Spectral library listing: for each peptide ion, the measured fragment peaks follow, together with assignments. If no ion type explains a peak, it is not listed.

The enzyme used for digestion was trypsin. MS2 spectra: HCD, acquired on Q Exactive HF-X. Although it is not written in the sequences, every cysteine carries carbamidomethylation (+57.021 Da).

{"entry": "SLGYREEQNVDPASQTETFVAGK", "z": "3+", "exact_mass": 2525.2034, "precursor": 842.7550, "msms": [[101.073, 5, "immonium Q"], [129.104, 10, "y1-H2O"], [130.089, 5, "y1-NH3"], [136.077, 12, "immonium Y"], [141.104, 17, "int(PA-CO)"], [147.115, 10, "y1"], [169.100, 27, "int(PA)"], [173.131, 79, "a2"], [185.094, 5, "int(DP-CO)"], [186.126, 12, "y2-H2O"], [201.126, 36, "b2"], [204.137, 27, "y2"], [213.090, 9, "int(DP)"], [214.121, 8, "int(NV)"], [216.102, 7, "int(SQ)"], [228.138, 19, "int(VAG)"], [238.122, 5, "int(PAS-H2O)"], [256.132, 13, "int(PAS)"], [258.148, 8, "b3"], [275.175, 42, "y3"], [284.128, 11, "int(DPA)"], [329.150, 8, "int(NVD)"], [371.160, 5, "int(DPAS)"], [374.245, 14, "y4"], [384.194, 10, "int(PASQ)"], [482.237, 8, "b8++"], [521.316, 11, "y5"], [525.268, 10, "y10-H2O++"], [530.255, 7, "b9-H2O++"], [530.747, 13, "b9-NH3++"], [539.259, 31, "b9++"], [588.793, 15, "b10++"], [609.320, 19, "y12-H2O++"], [618.325, 89, "y12++"], [622.366, 16, "y6"], [637.796, 10, "b11-NH3++"], [646.308, 18, "b11++"], [675.838, 7, "y13++"], [706.355, 6, "b6"], [721.844, 5, "b13-NH3++"], [751.408, 18, "y7"], [835.404, 16, "b7"], [852.456, 37, "y8"], [963.471, 36, "b8"], [980.515, 18, "y9"], [1067.551, 50, "y10"], [1077.509, 35, "b9"], [1138.588, 17, "y11"], [1148.578, 15, "a10"], [1176.579, 28, "b10"], [1217.637, 7, "y12-H2O"], [1235.643, 76, "y12"], [1274.588, 7, "b11-NH3"], [1291.608, 100, "b11"], [1350.670, 30, "y13"], [1459.690, 6, "b13"]]}
How sure: firm

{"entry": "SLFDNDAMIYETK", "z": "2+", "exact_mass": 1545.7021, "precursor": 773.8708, "msms": [[120.083, 74, "immonium F"], [129.104, 29, "y1-H2O"], [130.088, 10, "y1-NH3"], [136.078, 7, "immonium Y"], [147.115, 23, "y1"], [173.131, 100, "a2"], [201.126, 47, "b2"], [248.164, 24, "y2"], [301.119, 5, "int(NDA)"], [348.198, 4, "b3"], [359.197, 11, "y3-H2O"], [377.209, 11, "y3"], [416.147, 4, "int(DNDA)"], [492.179, 6, "int(FDND)"], [540.274, 38, "y4"], [764.862, 19, "precursor-H2O++"], [784.402, 16, "y6"], [855.441, 14, "y7"], [970.467, 11, "y8"], [1084.513, 16, "y9"], [1199.541, 21, "y10"], [1346.608, 14, "y11"]]}
How sure: firm

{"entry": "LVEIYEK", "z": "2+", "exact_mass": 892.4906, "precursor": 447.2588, "msms": [[102.057, 6, "immonium E"], [129.104, 18, "y1-H2O"], [130.088, 7, "y1-NH3"], [136.078, 30, "immonium Y"], [147.115, 19, "y1"], [185.167, 100, "a2"], [201.126, 3, "int(VE-CO)"], [213.163, 23, "b2"], [215.142, 9, "int(EI-CO)"], [225.127, 1, "int(EI-H2O)"], [229.121, 7, "int(VE)"], [243.137, 11, "int(EI)"], [258.148, 15, "y2-H2O"], [265.122, 4, "int(YE-CO)"], [276.159, 21, "y2"], [293.117, 12, "int(YE)"], [342.208, 8, "b3"], [388.192, 6, "int(EIY-H2O)"], [406.203, 7, "int(EIY)"], [421.216, 1, "y3-H2O"], [439.225, 33, "y3"], [505.274, 1, "int(VEIY)"], [535.245, 3, "int(EIYE)"], [552.311, 14, "y4"], [663.344, 14, "y5-H2O"], [681.354, 61, "y5"], [780.424, 23, "y6"]]}
How sure: firm

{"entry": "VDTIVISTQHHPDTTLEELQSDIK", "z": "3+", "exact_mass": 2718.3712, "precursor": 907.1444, "msms": [[110.073, 6, "immonium H"], [129.104, 12, "y1-H2O"], [130.088, 8, "y1-NH3"], [147.115, 18, "y1"], [185.167, 8, "int(IV-CO)"], [187.111, 11, "a2"], [187.147, 23, "int(TI-CO)"], [197.132, 5, "int(TI-H2O)"], [213.163, 9, "int(IV)"], [215.106, 33, "b2"], [215.141, 17, "int(TI)"], [217.086, 9, "int(DT)"], [260.200, 32, "y2"], [275.128, 6, "int(HH)"], [298.144, 42, "b3-H2O"], [312.160, 12, "int(DTI-H2O)"], [314.212, 12, "int(TIV)"], [316.155, 96, "b3"], [330.170, 11, "int(DTI)"], [375.229, 6, "y3"], [401.245, 25, "a4"], [411.230, 49, "b4-H2O"], [429.240, 64, "b4"], [462.263, 12, "y4"], [500.315, 10, "a5"], [510.301, 16, "b5-H2O"], [528.311, 35, "b5"], [590.324, 7, "y5"], [623.385, 4, "b6-H2O"], [641.397, 5, "b6"], [703.408, 8, "y6"], [722.377, 4, "b13++"], [744.884, 9, "y13++"], [813.412, 6, "y14++"], [832.449, 7, "y7"], [835.778, 13, "y22+++"], [874.123, 6, "y23+++"], [881.946, 12, "y15++"], [901.147, 10, "precursor-H2O+++"], [937.463, 6, "y16-NH3++"], [944.489, 4, "b17++"], [961.501, 9, "y8"], [996.498, 22, "y17++"], [1009.007, 9, "b18++"], [1031.002, 5, "y18-H2O++"], [1040.017, 76, "y18++"], [1087.546, 7, "y19-H2O++"], [1096.561, 100, "y19++"], [1137.097, 7, "y20-H2O++"], [1146.100, 90, "y20++"], [1202.639, 13, "y21++"], [1230.615, 8, "b22++"], [1253.162, 11, "y22++"], [1276.681, 8, "y11"], [1310.672, 4, "y23++"], [1311.178, 8, "y23++ 13C"], [1488.764, 40, "y13"], [1625.825, 6, "y14"]]}
How sure: firm

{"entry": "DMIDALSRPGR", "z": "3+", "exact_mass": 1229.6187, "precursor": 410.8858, "msms": [[104.055, 6, "immonium M"], [112.089, 3, "immonium R-NH3"], [158.094, 2, "y1-NH3"], [175.121, 15, "y1"], [219.083, 55, "a2"], [229.068, 4, "b2-H2O"], [247.078, 15, "b2"], [278.157, 3, "y5-NH3++"], [286.670, 4, "y5++"], [300.160, 6, "int(IDA)"], [329.198, 11, "y3"], [343.213, 5, "y6++"], [378.732, 65, "y7++"], [427.242, 2, "y8-H2O++"], [427.735, 3, "y8-NH3++"], [436.246, 70, "y8++"], [492.789, 100, "y9++"], [555.306, 11, "y5-NH3"], [558.309, 3, "y10++"], [572.331, 2, "y5"], [668.392, 4, "y6-NH3"], [739.429, 3, "y7-NH3"], [854.459, 4, "y8-NH3"]]}
How sure: firm